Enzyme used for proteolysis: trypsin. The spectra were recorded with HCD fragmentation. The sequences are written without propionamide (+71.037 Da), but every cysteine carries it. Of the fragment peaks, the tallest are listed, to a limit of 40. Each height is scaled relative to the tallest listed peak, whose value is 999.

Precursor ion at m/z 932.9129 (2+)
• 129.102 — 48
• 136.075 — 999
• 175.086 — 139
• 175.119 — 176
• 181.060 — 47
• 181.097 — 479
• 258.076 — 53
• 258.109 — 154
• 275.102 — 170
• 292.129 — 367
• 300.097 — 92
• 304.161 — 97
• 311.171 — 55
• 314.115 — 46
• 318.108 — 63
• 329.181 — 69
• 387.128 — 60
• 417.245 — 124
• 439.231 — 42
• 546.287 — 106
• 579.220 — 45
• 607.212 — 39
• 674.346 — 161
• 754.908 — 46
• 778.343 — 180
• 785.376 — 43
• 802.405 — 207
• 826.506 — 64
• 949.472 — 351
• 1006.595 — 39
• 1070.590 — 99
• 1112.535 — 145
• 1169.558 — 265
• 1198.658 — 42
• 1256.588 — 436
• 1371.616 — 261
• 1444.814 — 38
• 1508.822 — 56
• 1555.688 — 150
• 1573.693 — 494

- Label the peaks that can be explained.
  175.12 = y1; 304.16 = y2; 417.25 = y3; 546.29 = y4; 674.35 = y5; 802.41 = y6; 949.47 = y7; 1112.54 = y8; 1169.56 = y9; 1256.59 = y10; 1371.62 = y11; 1573.69 = y12; 292.13 = b2; 785.38 = y6-NH3; 1555.69 = y12-H2O; 778.34 = y12-H2O^2+; 275.10 = b2-NH3; 258.11 = int. QE; 318.11 = int. W[+15.9949]D; 136.08 = immonium Y

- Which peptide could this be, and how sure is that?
  YQW[+15.9949]DSGYFQQEIER - 90%

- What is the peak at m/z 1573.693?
  Peak at m/z 1573.693, assigned y12: the last 12 residues (WDSGYFQQEIER), charge 1+.

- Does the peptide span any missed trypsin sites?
  Missed cleavages: none.

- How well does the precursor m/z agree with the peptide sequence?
  That is an error of +2.6 ppm, since the calculated m/z is 932.9105.